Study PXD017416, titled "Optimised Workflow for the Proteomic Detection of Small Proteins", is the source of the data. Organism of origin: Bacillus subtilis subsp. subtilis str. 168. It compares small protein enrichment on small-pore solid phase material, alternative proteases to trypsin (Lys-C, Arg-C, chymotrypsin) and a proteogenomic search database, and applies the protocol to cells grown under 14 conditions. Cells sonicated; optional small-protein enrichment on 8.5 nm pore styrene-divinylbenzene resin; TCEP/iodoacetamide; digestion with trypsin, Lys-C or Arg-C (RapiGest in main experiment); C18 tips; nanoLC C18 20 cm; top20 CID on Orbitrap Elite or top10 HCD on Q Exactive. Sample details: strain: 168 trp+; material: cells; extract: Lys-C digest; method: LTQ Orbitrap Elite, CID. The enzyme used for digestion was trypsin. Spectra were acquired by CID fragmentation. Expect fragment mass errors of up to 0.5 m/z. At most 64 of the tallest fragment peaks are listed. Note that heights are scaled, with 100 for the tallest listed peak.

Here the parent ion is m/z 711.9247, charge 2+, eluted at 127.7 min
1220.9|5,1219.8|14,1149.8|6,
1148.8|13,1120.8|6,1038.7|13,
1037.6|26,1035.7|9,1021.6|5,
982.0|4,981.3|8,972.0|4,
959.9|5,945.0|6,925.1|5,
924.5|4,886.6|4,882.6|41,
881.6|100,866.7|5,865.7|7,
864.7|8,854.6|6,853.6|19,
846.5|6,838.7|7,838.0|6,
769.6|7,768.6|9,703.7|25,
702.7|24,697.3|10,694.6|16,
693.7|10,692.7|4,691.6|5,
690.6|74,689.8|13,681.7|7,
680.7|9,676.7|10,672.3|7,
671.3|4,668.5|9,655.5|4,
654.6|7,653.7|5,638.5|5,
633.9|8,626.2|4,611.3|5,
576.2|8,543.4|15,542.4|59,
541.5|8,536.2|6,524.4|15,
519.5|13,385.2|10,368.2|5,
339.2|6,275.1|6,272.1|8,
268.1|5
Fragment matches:
  275.1 y(3)
  385.2 y(9)(2+) or b(7)(2+)
  524.4 b(4)-NH3 or y(6)-H2O
  541.5 b(4)
  542.4 y(6)
  543.4 y(6)+i
  633.9 y(13)(2+)
  638.5 y(7)-NH3
  654.6 b(5)
  694.6 b(6)-NH3 or y(8)-H2O
  768.6 b(7)
  853.6 a(8)
  881.6 b(8)
  882.6 y(10)
  1035.7 b(10)
  1120.8 a(11)
  1148.8 b(11)
  1149.8 b(11)+i
  1219.8 b(12)
  1220.9 b(12)+i
Candidates, best first:
1) [Carbamyl]-IIRDIGGIPGIAGK [80%]
2) none of these [20%]
Observed mass: 1421.835 Da